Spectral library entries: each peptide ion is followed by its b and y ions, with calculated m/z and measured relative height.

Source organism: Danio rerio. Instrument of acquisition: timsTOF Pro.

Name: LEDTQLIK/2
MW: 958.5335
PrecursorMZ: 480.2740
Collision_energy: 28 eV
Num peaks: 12
243.134 14 b2+
260.197 77 y2+
358.161 59 b3+
373.281 45 y3+
459.209 45 b4+
501.340 50 y4+
587.267 69 b5+
602.387 62 y5+
700.351 12 b6+
717.414 100 y6+
813.435 12 b7+
846.457 67 y7+

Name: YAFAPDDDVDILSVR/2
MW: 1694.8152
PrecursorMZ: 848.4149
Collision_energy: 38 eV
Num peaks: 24
235.108 24 b2+
274.187 11 y2+
361.219 22 y3+
382.176 100 b3+
453.213 11 b4+
474.303 8 y4+
550.266 3 b5+
587.388 3 y5+
665.293 2 b6+
702.414 4 y6+
780.320 2 b7+
801.483 1 y7+
895.347 2 b8+
916.510 3 y8+
994.415 4 b9+
1031.537 6 y9+
1109.442 2 b10+
1146.564 6 y10+
1222.526 1 b11+
1243.616 10 y11+
1314.654 2 y12+
1335.610 2 b12+
1461.722 1 y13+
1532.759 1 y14+

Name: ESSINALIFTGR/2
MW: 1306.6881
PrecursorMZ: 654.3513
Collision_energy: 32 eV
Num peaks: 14
232.140 35 y2+
304.114 49 b3+
333.188 91 y3+
417.198 33 b4+
480.257 100 y4+
531.241 21 b5+
593.341 41 y5+
602.278 38 b6+
706.425 27 y6+
715.362 34 b7+
777.462 16 y7+
891.505 18 y8+
1004.589 9 y9+
1091.621 53 y10+

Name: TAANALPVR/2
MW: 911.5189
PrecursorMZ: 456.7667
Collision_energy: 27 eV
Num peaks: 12
244.129 10 b3+
274.187 4 y2+
358.172 9 b4+
371.240 89 y3+
429.209 13 b5+
484.324 69 y4+
542.293 6 b6+
555.361 72 y5+
669.404 100 y6+
738.414 4 b8+
740.441 74 y7+
811.478 25 y8+

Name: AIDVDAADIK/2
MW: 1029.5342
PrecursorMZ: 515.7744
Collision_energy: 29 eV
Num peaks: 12
260.197 30 y2+
300.155 52 b3+
375.224 50 y3+
399.224 22 b4+
446.261 32 y4+
514.251 17 b5+
517.298 66 y5+
585.288 18 b6+
632.325 58 y6+
731.393 44 y7+
846.420 100 y8+
959.504 35 y9+

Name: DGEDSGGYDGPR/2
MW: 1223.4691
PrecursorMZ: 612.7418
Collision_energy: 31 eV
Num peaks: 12
272.172 46 y2+
302.098 77 b3+
329.193 14 y3+
417.125 15 b4+
504.157 60 b5+
561.179 34 b6+
607.283 60 y5+
664.305 89 y6+
721.326 100 y7+
781.263 77 b8+
808.358 92 y8+
923.385 77 y9+

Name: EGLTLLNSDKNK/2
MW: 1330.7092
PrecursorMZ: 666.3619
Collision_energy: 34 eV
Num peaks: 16
261.156 21 y2+
300.155 26 b3+
389.251 71 y3+
401.203 72 b4+
504.278 51 y4+
514.287 30 b5+
591.310 52 y5+
627.371 17 b6+
705.353 100 y6+
741.414 25 b7+
818.437 65 y7+
931.521 31 y8+
943.473 22 b9+
1032.568 35 y9+
1145.652 7 y10+
1185.611 16 b11+

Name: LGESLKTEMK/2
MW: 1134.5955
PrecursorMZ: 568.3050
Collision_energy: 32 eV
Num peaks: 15
278.153 41 y2+
300.155 12 b3+
387.187 42 b4+
407.196 25 y3+
500.271 20 b5+
508.244 97 y4+
628.366 8 b6+
636.339 92 y5+
729.414 22 b7+
749.423 37 y6+
836.455 100 y7+
858.457 42 b8+
965.497 31 y8+
989.497 25 b9+
1022.519 64 y9+

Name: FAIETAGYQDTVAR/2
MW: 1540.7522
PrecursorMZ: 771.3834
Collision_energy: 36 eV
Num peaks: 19
219.113 23 b2+
246.156 35 y2+
332.197 66 b3+
345.224 44 y3+
446.272 75 y4+
461.239 38 b4+
561.299 62 y5+
562.287 37 b5+
633.324 30 b6+
689.358 74 y6+
690.346 43 b7+
852.421 29 y7+
853.409 24 b8+
909.442 100 y8+
980.480 44 y9+
981.468 21 b9+
1081.527 37 y10+
1210.570 9 y11+
1323.654 16 y12+

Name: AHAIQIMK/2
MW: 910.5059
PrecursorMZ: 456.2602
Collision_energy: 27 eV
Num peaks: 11
209.103 23 b2+
278.153 12 y2+
280.140 33 b3+
391.237 30 y3+
393.224 46 b4+
519.296 17 y4+
521.283 100 b5+
632.380 37 y5+
634.367 30 b6+
703.417 22 y6+
765.408 11 b7+

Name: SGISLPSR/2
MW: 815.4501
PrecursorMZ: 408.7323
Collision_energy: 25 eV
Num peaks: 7
345.177 11 b4+
359.204 36 y3+
458.261 22 b5+
472.288 47 y4+
559.320 100 y5+
672.404 20 y6+
729.425 16 y7+

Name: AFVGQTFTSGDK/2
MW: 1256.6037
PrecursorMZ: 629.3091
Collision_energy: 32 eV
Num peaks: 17
219.113 20 b2+
262.140 14 y2+
318.181 6 b3+
319.161 31 y3+
375.203 24 b4+
406.193 47 y4+
503.261 14 b5+
507.241 26 y5+
604.309 11 b6+
654.309 47 y6+
751.377 46 b7+
755.357 100 y7+
883.416 26 y8+
940.437 63 y9+
1039.505 28 y10+
1111.505 6 b11+
1186.574 25 y11+